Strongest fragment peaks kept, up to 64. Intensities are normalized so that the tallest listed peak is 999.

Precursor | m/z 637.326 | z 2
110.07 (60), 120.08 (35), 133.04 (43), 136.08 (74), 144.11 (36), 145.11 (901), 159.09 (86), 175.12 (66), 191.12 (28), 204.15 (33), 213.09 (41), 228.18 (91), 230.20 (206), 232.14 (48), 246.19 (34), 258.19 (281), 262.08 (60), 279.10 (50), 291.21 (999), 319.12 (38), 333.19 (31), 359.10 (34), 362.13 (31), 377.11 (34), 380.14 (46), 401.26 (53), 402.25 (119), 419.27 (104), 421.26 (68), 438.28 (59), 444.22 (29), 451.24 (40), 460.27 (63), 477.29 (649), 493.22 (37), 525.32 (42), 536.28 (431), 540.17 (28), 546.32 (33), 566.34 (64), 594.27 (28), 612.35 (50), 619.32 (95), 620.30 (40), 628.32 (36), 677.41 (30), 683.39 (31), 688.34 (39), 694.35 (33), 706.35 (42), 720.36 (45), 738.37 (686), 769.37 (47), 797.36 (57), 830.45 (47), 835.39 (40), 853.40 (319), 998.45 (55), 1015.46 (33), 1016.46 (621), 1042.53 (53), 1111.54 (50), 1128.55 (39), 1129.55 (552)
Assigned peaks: Imm-C(cam) 133.04; Imm-Y 136.08; intact tag 145.11; Imm-W 159.09; a1 230.20; b1 258.19; internal TC(cam) 262.08; internal YD 279.10; y1 291.21; internal DTC(cam)-H2O 359.10; internal YDT-H2O 362.13; internal DTC(cam) 377.11; internal YDT 380.14; b2 421.26; y2-NH3 460.27; y2 477.29; b3 536.28; internal YDTC(cam) 540.17; b4-H2O 619.32; y3-NH3 620.30; precursor-H2O²⁺ 628.32; y4-H2O 720.36; y4 738.37; a5 769.37; b5 797.36; y5-H2O 835.39; y5 853.40; y6-H2O 998.45; y6 1016.46
Putative peptide: (itraq4)-IYDTC(cam)WK(itraq4)
Confidence in the match: 98%
Mods: an iTRAQ 4-plex tag on the N-terminus, carbamidomethylation on C5 and an iTRAQ 4-plex tag on K7
Formula: C53[13C]6H88N12[15N]2O15S
Calculated monoisotopic mass: 1272.6416 Da
Explained intensity: 74%
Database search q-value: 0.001
Protein match: Beta-defensin 30 (Defb30, Q30KN4)
Position in protein: 31-37

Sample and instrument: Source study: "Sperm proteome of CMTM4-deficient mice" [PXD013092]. Derived from Mus musculus. Digest: trypsin. Mass spectrometer: Q Exactive.